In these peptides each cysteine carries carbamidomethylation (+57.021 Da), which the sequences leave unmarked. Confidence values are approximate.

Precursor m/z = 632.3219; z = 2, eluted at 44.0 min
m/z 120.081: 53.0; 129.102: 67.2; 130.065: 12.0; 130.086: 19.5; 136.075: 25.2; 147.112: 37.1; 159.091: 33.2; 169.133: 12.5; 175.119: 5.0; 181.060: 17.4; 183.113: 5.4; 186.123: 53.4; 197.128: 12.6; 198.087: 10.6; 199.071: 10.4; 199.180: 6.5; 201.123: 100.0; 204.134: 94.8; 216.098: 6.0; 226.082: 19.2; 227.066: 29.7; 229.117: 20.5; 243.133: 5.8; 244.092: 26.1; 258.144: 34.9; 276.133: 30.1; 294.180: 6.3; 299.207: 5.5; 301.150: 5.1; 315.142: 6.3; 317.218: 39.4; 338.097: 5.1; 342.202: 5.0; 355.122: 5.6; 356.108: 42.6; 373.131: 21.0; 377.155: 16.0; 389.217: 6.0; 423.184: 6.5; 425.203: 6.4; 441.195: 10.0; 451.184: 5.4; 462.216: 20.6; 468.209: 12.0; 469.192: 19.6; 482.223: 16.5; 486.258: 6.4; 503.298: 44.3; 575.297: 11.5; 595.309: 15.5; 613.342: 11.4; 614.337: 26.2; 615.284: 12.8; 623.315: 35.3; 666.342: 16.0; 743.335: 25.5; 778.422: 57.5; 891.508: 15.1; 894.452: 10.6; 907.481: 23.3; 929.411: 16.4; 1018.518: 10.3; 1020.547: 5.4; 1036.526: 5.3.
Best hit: QDELFQWLGK, probability 99%
Formula: C59H86N14O17; Matched intensity: 64%; From protein: Thyrotropin-releasing hormone-degrading ectoenzyme (TRHDE, Q9UKU6); Location: 1056-1065; Species: Homo sapiens; Stretches of unproven order: Q1-D2, F5-Q6
Identified fragments:
F immonium	120.081
y1-H2O	129.102
y1-NH3	130.086
y1	147.112
W immonium	159.091
y2-H2O	186.123
y2	204.134
a2	216.098
b2-H2O	226.082
b2-NH3	227.066
int EL	243.133
b2	244.092
int FQ	276.133
y3-H2O	299.207
int QW	315.142
y3	317.218
b3-H2O	355.122
b3-NH3	356.108
b3	373.131
int LFQ	389.217
int FQW	462.216
b4-H2O	468.209
b4-NH3	469.192
y4	503.298
int LFQW	575.297
precursor-H2O^2	623.315
b6-H2O	743.335
y6	778.422
y7	891.508
b7-H2O	929.411
y8	1020.547

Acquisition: Sampled organism(s): Homo sapiens. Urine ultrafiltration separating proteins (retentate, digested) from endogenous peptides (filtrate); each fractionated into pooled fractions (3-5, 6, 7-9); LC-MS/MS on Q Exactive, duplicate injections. The method of fragmentation was HCD.